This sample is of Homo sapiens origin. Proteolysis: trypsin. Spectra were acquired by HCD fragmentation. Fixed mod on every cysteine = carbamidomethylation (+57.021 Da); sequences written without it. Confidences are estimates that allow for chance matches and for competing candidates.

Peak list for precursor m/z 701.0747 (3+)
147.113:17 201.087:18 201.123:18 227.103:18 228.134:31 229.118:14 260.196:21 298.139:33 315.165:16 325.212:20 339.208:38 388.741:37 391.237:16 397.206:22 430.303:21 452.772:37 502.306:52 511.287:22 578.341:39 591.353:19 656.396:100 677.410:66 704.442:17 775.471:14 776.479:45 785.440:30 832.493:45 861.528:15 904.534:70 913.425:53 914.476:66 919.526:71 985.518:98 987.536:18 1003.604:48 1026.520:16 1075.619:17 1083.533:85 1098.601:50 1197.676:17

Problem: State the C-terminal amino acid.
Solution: K (lysine).

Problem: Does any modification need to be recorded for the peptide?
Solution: Yes, the peptide bears carbamylation on the N-terminus.

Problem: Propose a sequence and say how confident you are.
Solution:
- [+43.0058]-HIGKVVVQVLAEEPEAVLK: 99%

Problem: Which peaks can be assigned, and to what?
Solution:
  147.11 y1+
  201.09 int AE
  227.10 int EP
  228.13 int VQ
  260.20 y2+
  298.14 int PEA
  339.21 b6++
  388.74 b7++
  397.21 int PEAV
  430.30 y4+
  452.77 b8++
  502.31 b9++
  578.34 b5+
  656.40 y6+
  677.41 b6+
  776.48 b7+
  785.44 y7+
  904.53 b8+
  914.48 y8+
  985.52 y9+
  1003.60 b9+
  1098.60 y10+
  1197.68 y11+

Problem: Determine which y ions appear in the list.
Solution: y1, y2, y4, y6, y7, y8, y9, y10 and y11.